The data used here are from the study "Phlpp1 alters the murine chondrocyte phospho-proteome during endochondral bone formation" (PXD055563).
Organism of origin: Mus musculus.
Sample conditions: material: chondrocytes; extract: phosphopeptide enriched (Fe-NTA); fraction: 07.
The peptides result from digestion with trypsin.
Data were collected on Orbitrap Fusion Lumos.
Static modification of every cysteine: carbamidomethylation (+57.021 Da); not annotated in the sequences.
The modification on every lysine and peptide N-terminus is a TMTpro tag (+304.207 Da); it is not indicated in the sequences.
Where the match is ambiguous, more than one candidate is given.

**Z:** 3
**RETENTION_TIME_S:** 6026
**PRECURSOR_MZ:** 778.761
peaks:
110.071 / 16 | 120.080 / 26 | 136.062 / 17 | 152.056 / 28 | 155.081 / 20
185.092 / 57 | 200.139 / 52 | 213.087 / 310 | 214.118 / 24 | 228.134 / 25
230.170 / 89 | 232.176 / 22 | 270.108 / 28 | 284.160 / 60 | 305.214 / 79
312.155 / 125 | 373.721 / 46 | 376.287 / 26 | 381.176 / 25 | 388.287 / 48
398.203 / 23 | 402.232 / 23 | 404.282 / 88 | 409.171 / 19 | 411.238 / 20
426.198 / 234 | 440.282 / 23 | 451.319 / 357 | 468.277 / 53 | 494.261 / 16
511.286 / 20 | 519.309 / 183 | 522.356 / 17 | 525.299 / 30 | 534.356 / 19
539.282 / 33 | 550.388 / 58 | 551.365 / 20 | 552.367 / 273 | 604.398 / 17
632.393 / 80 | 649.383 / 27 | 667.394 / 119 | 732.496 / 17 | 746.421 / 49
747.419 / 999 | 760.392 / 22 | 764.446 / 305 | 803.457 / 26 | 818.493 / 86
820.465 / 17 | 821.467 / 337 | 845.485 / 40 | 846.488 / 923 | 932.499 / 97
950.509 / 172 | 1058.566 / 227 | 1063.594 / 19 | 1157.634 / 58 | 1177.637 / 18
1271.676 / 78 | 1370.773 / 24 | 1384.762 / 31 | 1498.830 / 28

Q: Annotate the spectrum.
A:
155.081,internal-GP
185.092,internal-PD-CO
200.139,internal-NI-CO
213.087,internal-PD
214.118,internal-VN
228.134,internal-NI
270.108,internal-GPD
305.214,intact tag
312.155,internal-DVP
373.721,y4-H2O++
376.287,a1
402.232,y5-H2O++
404.282,b1
411.238,y5++
426.198,internal-PDVN
451.319,y1
519.309,b2
534.356,y2-H2O
539.282,internal-PDVNI
552.367,y2
604.398,a3
632.393,b3
649.383,y3-H2O
667.394,y3
747.419,b4
764.446,y4
803.457,y5-H2O
818.493,a5
821.467,y5
846.488,b5
932.499,y6-H2O
950.509,y6
1058.566,b7
1063.594,y7
1157.634,b8
1177.637,y8
1271.676,b9
1384.762,b10

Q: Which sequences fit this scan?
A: VDIDVPDVNIEGPDTK
Confidence: firm, 99%
Runners-up: nothing close

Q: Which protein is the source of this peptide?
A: AHNAK nucleoprotein (Ahnak, E9Q616), residues 1539 to 1554.

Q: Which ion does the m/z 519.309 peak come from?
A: It is b2 at m/z 519.309: the first 2 residues (VD), charge 1+.